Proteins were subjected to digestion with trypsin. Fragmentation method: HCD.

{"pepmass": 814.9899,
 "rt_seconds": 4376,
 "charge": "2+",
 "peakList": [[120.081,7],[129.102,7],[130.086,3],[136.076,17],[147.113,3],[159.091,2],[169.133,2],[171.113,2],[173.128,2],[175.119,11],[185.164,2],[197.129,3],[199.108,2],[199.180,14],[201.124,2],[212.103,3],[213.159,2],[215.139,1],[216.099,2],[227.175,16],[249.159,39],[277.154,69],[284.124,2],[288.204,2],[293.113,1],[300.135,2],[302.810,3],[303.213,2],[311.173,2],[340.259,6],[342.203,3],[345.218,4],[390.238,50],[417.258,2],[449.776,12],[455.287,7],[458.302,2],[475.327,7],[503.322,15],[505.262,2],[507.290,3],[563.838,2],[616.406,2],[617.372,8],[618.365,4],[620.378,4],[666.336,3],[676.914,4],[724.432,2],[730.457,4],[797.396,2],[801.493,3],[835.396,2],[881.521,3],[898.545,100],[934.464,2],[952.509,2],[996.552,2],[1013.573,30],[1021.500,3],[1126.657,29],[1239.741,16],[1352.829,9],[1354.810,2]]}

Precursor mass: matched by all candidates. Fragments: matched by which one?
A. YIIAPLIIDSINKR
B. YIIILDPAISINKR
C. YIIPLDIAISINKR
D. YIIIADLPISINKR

B - YIIILDPAISINKR. Matched b and y ion counts: 10 for A, 19 for B, 12 for C and 14 for D.

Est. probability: 0.99
Fragment ions: 136.076 -> imm. Y, 173.128 -> internal-IS-CO, 175.119 -> y1, 199.180 -> internal-II-CO, 201.124 -> internal-IS, 227.175 -> internal-II, 249.159 -> a2, 277.154 -> b2, 284.124 -> internal-DPA, 303.213 -> y2, 340.259 -> internal-III, 342.203 -> internal-ILD, 390.238 -> b3, 417.258 -> y3, 449.776 -> y8 2+, 455.287 -> internal-IILD, 475.327 -> a4, 503.322 -> b4, 507.290 -> y9 2+, 616.406 -> b5, 617.372 -> y5, 620.378 -> y11 2+, 676.914 -> y12 2+, 730.457 -> y6, 801.493 -> y7, 881.521 -> b8-H2O, 898.545 -> y8, 996.552 -> y9-NH3, 1013.573 -> y9, 1126.657 -> y10, 1239.741 -> y11, 1352.829 -> y12